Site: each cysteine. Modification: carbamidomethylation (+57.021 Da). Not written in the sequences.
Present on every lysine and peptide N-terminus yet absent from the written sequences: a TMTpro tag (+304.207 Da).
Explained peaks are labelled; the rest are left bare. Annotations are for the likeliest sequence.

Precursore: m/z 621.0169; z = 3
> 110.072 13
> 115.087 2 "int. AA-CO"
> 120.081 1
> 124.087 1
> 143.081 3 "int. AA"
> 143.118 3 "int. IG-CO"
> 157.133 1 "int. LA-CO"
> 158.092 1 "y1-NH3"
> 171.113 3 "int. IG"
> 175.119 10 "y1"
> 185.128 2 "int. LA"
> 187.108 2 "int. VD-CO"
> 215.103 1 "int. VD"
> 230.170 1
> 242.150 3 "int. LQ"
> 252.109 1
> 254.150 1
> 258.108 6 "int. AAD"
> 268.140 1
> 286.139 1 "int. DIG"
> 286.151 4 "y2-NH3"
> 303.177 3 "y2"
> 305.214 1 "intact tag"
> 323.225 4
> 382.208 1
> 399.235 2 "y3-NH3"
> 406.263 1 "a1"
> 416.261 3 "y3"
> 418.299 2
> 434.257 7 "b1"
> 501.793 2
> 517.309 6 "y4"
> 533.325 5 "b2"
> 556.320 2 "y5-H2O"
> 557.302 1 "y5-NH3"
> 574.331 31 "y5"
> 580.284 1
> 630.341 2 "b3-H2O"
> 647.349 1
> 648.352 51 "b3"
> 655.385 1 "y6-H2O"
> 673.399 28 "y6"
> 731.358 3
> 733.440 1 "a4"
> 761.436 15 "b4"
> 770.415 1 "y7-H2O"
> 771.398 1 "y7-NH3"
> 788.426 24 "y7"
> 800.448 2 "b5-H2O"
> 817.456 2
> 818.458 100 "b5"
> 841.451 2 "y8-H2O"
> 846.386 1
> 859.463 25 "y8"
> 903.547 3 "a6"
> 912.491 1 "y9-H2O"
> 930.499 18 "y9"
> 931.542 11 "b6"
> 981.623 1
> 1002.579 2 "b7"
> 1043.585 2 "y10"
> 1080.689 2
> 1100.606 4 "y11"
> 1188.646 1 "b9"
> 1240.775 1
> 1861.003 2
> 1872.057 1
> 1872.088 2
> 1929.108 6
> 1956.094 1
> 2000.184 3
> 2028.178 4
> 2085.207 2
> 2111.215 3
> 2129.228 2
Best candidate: EVDIGLAADVGTLQR
Confidence: 99%
Modified residues: only the fixed ones
Chemical formula: C74[13C]7H138N20[15N]2O27
Calculated mass: 1860.0277 Da
Share of listed intensity explained: 85%
Bonds covered: 14 of 14
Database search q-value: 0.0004
From protein: Delta(3,5)-Delta(2,4)-dienoyl-CoA isomerase, mitochondrial (ECH1, A0A9F5J3F1)

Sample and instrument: Derived from Python bivittatus. Sample details: material: heart ventricle tissue; mixed: pooled feeding timepoints (TMT multiplex). Proteolysis: trypsin. Note that the instrument was Q Exactive HF-X. Peaks come from MaxQuant's processed lists, in which most multiply charged fragments are given as 1+.